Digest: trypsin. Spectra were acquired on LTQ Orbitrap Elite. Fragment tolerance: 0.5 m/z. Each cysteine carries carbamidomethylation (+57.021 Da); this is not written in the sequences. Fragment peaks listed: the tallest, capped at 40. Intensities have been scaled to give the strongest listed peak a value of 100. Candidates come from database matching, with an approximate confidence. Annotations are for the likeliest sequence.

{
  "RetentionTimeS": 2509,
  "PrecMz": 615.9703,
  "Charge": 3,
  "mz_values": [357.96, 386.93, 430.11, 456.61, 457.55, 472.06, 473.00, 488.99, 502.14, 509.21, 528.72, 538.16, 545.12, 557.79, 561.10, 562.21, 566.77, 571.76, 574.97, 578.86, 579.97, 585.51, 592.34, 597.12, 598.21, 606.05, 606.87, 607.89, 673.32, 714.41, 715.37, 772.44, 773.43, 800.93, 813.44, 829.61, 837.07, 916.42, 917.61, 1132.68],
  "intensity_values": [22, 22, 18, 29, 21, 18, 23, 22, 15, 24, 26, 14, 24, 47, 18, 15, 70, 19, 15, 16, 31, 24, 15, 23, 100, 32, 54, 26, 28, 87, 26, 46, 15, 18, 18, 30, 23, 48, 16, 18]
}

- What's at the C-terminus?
  That is arginine (R).

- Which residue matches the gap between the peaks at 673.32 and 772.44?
  For a gap of 99.12, the match is valine (V), with residue mass 99.07.

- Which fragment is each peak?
  357.96 y6++
386.93 b7++
430.11 b8++
509.21 b10++
528.72 y10-H2O++
538.16 y10++
557.79 b11-H2O++
566.77 b11++
673.32 b6
714.41 y6
715.37 y6 isotope
772.44 b7
773.43 b7 isotope
800.93 b15++
829.61 y7
916.42 y8
917.61 y8 isotope
1132.68 b11

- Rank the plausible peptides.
  * NRDSSLVSASDPEELAR - firm, 99%

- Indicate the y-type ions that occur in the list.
  y6, y7, y8 and y10.

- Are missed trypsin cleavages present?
  The peptide has 1, after R2.

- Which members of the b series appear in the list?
  b6, b7, b8, b10, b11 and b15.